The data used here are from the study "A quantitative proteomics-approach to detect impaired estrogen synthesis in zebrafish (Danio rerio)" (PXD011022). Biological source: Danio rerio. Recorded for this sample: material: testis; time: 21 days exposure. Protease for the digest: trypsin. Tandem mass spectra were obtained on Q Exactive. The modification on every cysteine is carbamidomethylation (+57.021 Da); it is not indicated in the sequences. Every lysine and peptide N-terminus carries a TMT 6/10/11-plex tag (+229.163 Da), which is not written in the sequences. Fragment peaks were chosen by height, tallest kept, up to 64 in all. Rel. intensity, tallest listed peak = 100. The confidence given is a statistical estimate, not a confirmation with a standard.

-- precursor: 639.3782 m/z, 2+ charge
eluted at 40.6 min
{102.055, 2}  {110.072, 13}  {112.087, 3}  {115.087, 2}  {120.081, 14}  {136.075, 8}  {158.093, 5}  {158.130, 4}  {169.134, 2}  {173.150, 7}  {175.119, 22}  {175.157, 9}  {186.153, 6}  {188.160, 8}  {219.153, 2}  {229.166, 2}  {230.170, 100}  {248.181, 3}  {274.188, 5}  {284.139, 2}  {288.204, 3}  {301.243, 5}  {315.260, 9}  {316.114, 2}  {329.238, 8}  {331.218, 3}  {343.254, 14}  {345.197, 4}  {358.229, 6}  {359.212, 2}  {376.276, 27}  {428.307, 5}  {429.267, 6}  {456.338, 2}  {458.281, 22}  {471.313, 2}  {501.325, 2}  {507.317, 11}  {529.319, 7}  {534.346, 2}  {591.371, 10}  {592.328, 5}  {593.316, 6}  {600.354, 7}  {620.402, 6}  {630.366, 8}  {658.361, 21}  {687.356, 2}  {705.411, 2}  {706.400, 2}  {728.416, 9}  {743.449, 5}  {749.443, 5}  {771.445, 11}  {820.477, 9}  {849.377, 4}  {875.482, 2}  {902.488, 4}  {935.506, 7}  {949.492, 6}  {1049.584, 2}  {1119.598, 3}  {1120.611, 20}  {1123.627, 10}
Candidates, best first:
#1 LDAELMK [0.50]
#2 IDAELMK [0.50]
Observed mass: 1276.742 Da
Interpreted peaks, taking the likeliest candidate:
{102.055, 2} [imm. E]  {110.072, 13} [?]  {112.087, 3} [?]  {115.087, 2} [?]  {120.081, 14} [?]  {136.075, 8} [?]  {158.093, 5} [?]  {158.130, 4} [?]  {169.134, 2} [?]  {173.150, 7} [?]  {175.119, 22} [?]  {175.157, 9} [?]  {186.153, 6} [?]  {188.160, 8} [?]  {219.153, 2} [?]  {229.166, 2} [?]  {230.170, 100} [tag ion]  {248.181, 3} [?]  {274.188, 5} [?]  {284.139, 2} [?]  {288.204, 3} [?]  {301.243, 5} [?]  {315.260, 9} [a1]  {316.114, 2} [internal-DAE]  {329.238, 8} [?]  {331.218, 3} [?]  {343.254, 14} [b1]  {345.197, 4} [?]  {358.229, 6} [?]  {359.212, 2} [?]  {376.276, 27} [y1]  {428.307, 5} [?]  {429.267, 6} [?]  {456.338, 2} [?]  {458.281, 22} [b2]  {471.313, 2} [?]  {501.325, 2} [a3]  {507.317, 11} [y2]  {529.319, 7} [b3]  {534.346, 2} [?]  {591.371, 10} [?]  {592.328, 5} [?]  {593.316, 6} [?]  {600.354, 7} [?]  {620.402, 6} [y3]  {630.366, 8} [a4]  {658.361, 21} [b4]  {687.356, 2} [?]  {705.411, 2} [?]  {706.400, 2} [?]  {728.416, 9} [?]  {743.449, 5} [a5]  {749.443, 5} [y4]  {771.445, 11} [b5]  {820.477, 9} [y5]  {849.377, 4} [?]  {875.482, 2} [?]  {902.488, 4} [b6]  {935.506, 7} [y6]  {949.492, 6} [?]  {1049.584, 2} [?]  {1119.598, 3} [?]  {1120.611, 20} [?]  {1123.627, 10} [?]